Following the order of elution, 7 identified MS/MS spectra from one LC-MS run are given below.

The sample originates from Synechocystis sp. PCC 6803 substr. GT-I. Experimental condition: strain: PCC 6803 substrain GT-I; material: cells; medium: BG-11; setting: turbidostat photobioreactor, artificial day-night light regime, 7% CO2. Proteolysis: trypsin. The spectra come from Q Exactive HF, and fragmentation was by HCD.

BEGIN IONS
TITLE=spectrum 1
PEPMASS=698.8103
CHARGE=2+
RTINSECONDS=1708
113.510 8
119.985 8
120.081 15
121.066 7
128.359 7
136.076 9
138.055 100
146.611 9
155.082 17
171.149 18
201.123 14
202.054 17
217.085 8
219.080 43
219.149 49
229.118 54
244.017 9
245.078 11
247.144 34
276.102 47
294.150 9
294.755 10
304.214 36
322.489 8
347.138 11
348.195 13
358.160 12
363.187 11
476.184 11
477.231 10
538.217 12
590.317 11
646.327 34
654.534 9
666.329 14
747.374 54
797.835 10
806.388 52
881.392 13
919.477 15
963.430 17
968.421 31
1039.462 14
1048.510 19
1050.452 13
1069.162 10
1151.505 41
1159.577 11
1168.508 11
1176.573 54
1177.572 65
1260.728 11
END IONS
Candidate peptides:
* IDEASTELDEM(+15.99)K (90%)
Bonds covered: 6 of 11; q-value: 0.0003; Protein: Slr6012 protein (slr6012, Q6YRT3); Stretches of unproven order: I1-D2, T6-L8, D9-E10, M11-K12
Interpreted peaks: 229.118 b2; 968.421 y8; 1039.462 y9; 201.123 a2; 881.392 y7; 538.217 y4; 358.160 b3; 1168.508 y10; 294.150 y2
Apparently also in the isolation window: AM(+15.99)GAEISELNSEK [z=2] - 219.080 b2; 276.102 b3; 347.138 b4; 363.187 y3; 476.184 b5; 477.231 y4; 590.317 y5; 806.388 y7; 919.477 y8; 1048.510 y9; 1176.573 y11

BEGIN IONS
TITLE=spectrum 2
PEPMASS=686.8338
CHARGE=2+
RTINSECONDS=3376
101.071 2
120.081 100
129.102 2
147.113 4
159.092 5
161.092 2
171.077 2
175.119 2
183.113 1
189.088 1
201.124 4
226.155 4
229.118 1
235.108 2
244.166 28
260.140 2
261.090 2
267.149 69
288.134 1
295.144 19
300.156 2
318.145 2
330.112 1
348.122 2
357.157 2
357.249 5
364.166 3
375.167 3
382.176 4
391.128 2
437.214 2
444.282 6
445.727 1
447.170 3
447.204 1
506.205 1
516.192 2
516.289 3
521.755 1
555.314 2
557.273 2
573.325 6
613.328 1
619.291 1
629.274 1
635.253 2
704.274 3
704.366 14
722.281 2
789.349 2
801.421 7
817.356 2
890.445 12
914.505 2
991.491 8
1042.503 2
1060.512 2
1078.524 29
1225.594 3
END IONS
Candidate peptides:
* FFSTWMESLPK (99%)
Bonds covered: 10 of 10; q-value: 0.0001; Protein: Phasin PhaP (phaP, P73545); Stretches of unproven order: none
Interpreted peaks: 120.081 imm F; 267.149 a2; 1078.524 y9; 244.166 y2; 295.144 b2; 704.366 y6; 890.445 y7; 991.491 y8; 444.282 y4; 573.325 y5; 159.092 imm W; 357.249 y3; 226.155 y2-18; 382.176 b3; 147.113 y1; 201.124 internal SL; 447.170 internal WME; 1225.594 y10; 364.166 b3-18; 375.167 internal STW; 129.102 y1-18; 235.108 internal FS; 357.157 internal STW-18; 261.090 internal ME; 348.122 internal MES; 1060.512 y9-18; 161.092 internal ST-28; 555.314 y5-18; 171.077 internal ST-18; 260.140 internal TW-28; 437.214 y7-17^2+; 183.113 internal SL-18; 288.134 internal TW; 445.727 y7^2+; 506.205 internal STWM; 330.112 internal MES-18; 189.088 internal ST

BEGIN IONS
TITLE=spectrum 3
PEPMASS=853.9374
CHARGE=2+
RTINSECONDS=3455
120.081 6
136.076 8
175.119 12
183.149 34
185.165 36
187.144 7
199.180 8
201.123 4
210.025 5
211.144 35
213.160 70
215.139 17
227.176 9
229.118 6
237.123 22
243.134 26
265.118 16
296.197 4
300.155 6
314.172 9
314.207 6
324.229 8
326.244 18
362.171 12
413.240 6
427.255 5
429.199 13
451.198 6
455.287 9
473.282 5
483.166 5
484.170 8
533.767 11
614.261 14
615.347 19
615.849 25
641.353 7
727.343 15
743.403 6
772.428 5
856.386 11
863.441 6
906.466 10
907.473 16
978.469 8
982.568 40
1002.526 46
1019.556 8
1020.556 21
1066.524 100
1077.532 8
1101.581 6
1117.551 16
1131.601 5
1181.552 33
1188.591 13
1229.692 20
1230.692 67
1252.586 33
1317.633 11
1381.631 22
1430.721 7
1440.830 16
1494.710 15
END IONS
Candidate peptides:
* VLLEADPLELYM(+15.99)ER (99%)
Bonds covered: 10 of 13; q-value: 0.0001; Protein: Slr1658 protein (slr1658, P74659); Stretches of unproven order: V1-L2, P7-L8, M12-E13
Interpreted peaks: 1066.524 y8; 213.160 b2; 1002.526 y8-64; 185.165 a2; 1181.552 y9; 1252.586 y10; 1381.631 y11; 326.244 b3; 1117.551 y9-64; 1494.710 y12; 727.343 y5; 614.261 y4; 429.199 internal LEAD; 1188.591 y10-64; 175.119 y1; 533.767 y8^2+; 856.386 y6; 1317.633 y11-64; 455.287 b4; 314.172 internal LEA; 136.076 imm Y; 641.353 b6; 1430.721 y12-64; 451.198 y3; 427.255 internal LLEA
Apparently also in the isolation window: TYPLPILYQPETLR [z=2] - 265.118 b2; 362.171 b3; 615.347 y5; 743.403 y6; 906.466 y7; 1019.556 y8; 1229.692 y10

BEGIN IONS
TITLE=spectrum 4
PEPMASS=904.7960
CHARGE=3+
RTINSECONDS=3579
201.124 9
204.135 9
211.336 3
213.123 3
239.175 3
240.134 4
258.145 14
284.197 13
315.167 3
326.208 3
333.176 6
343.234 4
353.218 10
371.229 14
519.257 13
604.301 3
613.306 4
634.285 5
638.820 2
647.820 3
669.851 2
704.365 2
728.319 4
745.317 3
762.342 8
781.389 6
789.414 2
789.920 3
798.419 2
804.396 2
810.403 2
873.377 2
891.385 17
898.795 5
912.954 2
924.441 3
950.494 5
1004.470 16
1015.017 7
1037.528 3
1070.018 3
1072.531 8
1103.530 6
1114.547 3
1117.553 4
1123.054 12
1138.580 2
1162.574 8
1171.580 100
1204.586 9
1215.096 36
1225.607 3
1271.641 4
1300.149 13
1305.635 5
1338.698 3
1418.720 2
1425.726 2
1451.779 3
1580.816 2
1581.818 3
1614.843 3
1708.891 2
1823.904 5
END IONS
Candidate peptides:
* LGLSPTDEERPVLTSLLEQDWEGK (99%)
Bonds covered: 20 of 23; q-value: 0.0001; Protein: Thylakoid membrane protein slr0575 (slr0575, Q55403); Stretches of unproven order: E9-R10, P11-V12, G23-K24
Interpreted peaks: 1171.580 y20^2+; 1215.096 y21^2+; 891.385 y7; 1004.470 y8; 258.145 internal GLS; 371.229 b4; 519.257 y4; 284.197 b3; 1300.149 y23^2+; 1123.054 y19^2+; 353.218 b4-18; 204.135 y2; 201.124 internal LS; 1204.586 y10; 762.342 y6; 1072.531 y18^2+; 1162.574 y20-18^2+; 1015.017 y17^2+; 333.176 y3; 898.795 precursor-18^3+; 1305.635 y11; 634.285 y5; 950.494 y16^2+; 1117.553 y9; 343.234 a4; 240.134 internal GLS-18; 1271.641 y22^2+; 728.319 internal PTDEER; 1614.843 y14; 315.167 y3-18; 745.317 y6-17; 789.920 b15-18^2+ M+1; 1114.547 y19-17^2+; 1418.720 y12; 789.414 b15-18^2+; 810.403 y21^3+; 873.377 y7-18; 798.419 b15^2+

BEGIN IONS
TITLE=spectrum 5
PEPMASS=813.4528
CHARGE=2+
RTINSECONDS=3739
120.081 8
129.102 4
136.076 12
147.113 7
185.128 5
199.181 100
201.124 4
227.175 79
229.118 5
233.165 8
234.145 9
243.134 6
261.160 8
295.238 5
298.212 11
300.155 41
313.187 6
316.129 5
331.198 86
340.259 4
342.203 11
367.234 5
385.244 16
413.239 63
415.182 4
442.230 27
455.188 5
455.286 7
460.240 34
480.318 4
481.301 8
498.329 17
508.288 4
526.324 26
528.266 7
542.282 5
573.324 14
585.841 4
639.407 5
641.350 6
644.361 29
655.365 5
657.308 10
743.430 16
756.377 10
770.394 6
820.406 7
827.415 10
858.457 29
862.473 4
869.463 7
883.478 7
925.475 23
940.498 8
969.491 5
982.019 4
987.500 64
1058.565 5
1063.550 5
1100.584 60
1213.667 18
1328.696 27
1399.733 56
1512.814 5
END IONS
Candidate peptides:
* ILADLLEDVAIEPSK (99%)
Bonds covered: 14 of 14; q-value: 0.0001; Protein: Slr0244 protein (slr0244, P72700); Stretches of unproven order: none
Interpreted peaks: 199.181 a2; 331.198 y3; 227.175 b2; 987.500 y9; 413.239 b4; 1100.584 y10; 1399.733 y13; 300.155 internal LAD; 460.240 y4; 858.457 y8; 644.361 y6; 442.230 y4-18; 1328.696 y12; 526.324 b5; 1213.667 y11; 498.329 a5; 743.430 y7; 385.244 a4; 573.324 y5; 298.212 b3; 342.203 internal DLL; 234.145 y2; 147.113 y1; 883.478 b8; 243.134 internal LE; 313.187 y3-18; 1512.814 y14; 969.491 y9-18; 639.407 b6; 542.282 y10-17^2+; 229.118 internal DL; 185.128 internal LA; 129.102 y1-18; 415.182 internal EDVA; 201.124 internal DL-28

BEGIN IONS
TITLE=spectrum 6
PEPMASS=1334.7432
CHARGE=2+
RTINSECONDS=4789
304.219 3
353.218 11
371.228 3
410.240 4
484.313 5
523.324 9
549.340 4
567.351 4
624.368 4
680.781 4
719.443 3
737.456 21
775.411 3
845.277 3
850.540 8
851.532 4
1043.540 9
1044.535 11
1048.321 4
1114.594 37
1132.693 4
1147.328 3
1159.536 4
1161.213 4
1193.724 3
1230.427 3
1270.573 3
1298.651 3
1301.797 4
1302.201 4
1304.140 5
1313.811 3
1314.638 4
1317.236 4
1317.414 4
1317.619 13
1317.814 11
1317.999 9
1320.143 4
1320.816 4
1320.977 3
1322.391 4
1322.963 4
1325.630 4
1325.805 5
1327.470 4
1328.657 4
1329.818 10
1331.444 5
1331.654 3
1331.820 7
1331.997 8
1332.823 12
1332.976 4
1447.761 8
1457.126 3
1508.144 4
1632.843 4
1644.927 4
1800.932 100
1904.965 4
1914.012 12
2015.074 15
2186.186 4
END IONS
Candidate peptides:
* GLSILGLTLPAGQSFVPELNLEMLR (90%)
Bonds covered: 9 of 24; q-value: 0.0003; Protein: Metalloprotease slr1322 (slr1322, P74002); Stretches of unproven order: G1-I4, G6-L7, P10-A11, G12-Q13, S14-V16, P17-L19, N20-R25
Interpreted peaks: 1800.932 y16; 1114.594 y9; 737.456 b8-18; 2015.074 y18; 1914.012 y17; 353.218 b4-18; 523.324 b6-18; 1447.761 y12; 850.540 b9-18; 484.313 b5; 1632.843 y14; 371.228 b4; 775.411 y6

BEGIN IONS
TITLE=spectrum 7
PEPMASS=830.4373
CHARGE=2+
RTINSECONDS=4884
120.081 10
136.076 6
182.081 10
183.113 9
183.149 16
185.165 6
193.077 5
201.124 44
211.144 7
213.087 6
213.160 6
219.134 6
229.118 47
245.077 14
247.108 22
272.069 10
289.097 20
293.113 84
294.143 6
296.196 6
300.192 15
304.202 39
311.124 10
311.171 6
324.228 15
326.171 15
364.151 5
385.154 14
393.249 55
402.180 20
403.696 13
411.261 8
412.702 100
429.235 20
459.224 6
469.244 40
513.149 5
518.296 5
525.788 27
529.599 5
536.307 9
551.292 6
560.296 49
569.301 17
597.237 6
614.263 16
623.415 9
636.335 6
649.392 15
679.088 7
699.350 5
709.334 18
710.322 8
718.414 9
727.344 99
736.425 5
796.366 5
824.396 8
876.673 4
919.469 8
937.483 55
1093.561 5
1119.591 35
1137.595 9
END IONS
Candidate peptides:
* QC(+57.02)LPDLPIISLVEY (99%)
Bonds covered: 9 of 13; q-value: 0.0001; Protein: Adenine phosphoribosyltransferase (apt, P73935); Stretches of unproven order: Q1-C2, P4-D5, I9-S10, L11-V12
Interpreted peaks: 727.344 b6; 293.113 y2-18; 937.483 b8; 1119.591 b10-18; 402.180 b3; 429.235 internal SLVE; 289.097 b2; 709.334 b6-18; 614.263 b5; 324.228 internal LPI; 300.192 internal SLV; 649.392 internal PDLPII; 326.171 internal LPD; 385.154 b3-17; 311.124 y2; 182.081 y1; 272.069 b2-17; 623.415 internal PIISLV; 536.307 internal PDLPI; 1137.595 b10; 919.469 b8-18; 824.396 b7; 411.261 internal PIIS; 710.322 b6-17; 597.237 b5-17; 136.076 imm Y; 699.350 a6